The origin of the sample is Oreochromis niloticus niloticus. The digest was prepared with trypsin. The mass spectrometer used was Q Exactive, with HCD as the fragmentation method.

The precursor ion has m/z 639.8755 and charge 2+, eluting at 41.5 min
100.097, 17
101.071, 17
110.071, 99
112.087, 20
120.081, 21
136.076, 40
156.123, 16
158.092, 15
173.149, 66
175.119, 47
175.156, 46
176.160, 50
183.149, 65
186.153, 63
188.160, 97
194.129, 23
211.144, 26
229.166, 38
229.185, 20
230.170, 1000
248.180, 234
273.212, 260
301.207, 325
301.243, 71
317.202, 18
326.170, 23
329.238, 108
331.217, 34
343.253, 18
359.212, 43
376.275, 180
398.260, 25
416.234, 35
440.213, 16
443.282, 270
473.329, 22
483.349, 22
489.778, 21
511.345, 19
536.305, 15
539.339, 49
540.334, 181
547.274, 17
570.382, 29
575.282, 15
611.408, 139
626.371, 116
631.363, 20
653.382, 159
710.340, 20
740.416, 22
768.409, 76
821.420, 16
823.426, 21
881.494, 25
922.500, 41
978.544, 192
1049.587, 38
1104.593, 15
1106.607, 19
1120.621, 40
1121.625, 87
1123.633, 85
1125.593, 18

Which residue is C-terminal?
Lysine [K].

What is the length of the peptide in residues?
7 residues long.

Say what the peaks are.
y1 (376.275), y2 (539.339), y3 (653.382), y4 (768.409), y5 (881.494), y6 (978.544), y6^2 (489.778), b1 (301.207), b2 (398.260), b3 (511.345), b4 (626.371), b5 (740.416), a1 (273.212), a3 (483.349), parent-17^2 (631.363), int PID (326.170), int PIDN (440.213), immonium Y (136.076), whole tag (230.170)

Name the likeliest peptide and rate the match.
[TMT6plex]-APIDNYK[TMT6plex] 0.99

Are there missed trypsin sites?
Zero.

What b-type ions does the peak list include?
b1, b2, b3, b4 and b5.